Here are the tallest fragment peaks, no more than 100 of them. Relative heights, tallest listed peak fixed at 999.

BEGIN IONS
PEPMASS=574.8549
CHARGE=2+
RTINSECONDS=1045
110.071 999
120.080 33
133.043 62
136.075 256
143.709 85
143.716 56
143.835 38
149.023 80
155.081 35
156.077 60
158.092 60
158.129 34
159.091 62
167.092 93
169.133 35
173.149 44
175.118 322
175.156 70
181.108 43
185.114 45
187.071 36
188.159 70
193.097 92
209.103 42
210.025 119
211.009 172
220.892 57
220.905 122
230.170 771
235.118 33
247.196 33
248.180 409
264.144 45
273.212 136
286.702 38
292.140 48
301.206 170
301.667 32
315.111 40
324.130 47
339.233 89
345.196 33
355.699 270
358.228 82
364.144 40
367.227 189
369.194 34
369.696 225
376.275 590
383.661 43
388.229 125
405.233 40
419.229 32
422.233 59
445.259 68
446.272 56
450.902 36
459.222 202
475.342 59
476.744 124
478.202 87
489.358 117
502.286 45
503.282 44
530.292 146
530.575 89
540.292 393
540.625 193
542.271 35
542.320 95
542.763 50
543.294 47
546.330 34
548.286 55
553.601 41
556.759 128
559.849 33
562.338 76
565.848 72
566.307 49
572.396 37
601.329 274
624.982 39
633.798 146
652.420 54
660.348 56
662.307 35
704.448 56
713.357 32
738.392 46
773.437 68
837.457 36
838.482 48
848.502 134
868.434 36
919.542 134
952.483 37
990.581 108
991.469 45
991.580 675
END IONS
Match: [TMT6plex]-AGSGASLK[TMT6plex]
Certainty: 0.90
PTMs: a TMT 6/10/11-plex tag on the N-terminus and a TMT 6/10/11-plex tag on K8
Chemical formula: C44[13C]8H91N11[15N]2O15
Intensity explained: 21%
Protein match: ABC transporter substrate-binding protein (DQK91_15525, A0A6P1ZGX9)
Species: Oceanidesulfovibrio marinus
Precursor neutral mass: 1147.695 Da
Residues whose order the peaks leave open: A5-S6
Assignments: 376.275 [y1]; 489.358 [y2]; 704.448 [y5]; 848.502 [y7]; 301.206 [b1]; 358.228 [b2]; 445.259 [b3]; 502.286 [b4]; 660.348 [b6]; 773.437 [b7]; 273.212 [a1]; 565.848 [precursor-18^2]; 230.170 [intact tag]

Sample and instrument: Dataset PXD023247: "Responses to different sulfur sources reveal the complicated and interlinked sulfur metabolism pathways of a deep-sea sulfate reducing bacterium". The sample material stems from Oceanidesulfovibrio marinus. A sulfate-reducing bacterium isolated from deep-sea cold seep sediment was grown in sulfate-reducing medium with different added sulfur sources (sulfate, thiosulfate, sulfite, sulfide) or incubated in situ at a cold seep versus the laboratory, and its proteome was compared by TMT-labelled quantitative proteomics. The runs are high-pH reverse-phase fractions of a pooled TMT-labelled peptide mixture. Conditions of this sample: run type: fraction series; strain: CS1; material: cells. For digestion, trypsin was used. Tandem mass spectra were obtained on Q Exactive Plus by means of HCD fragmentation.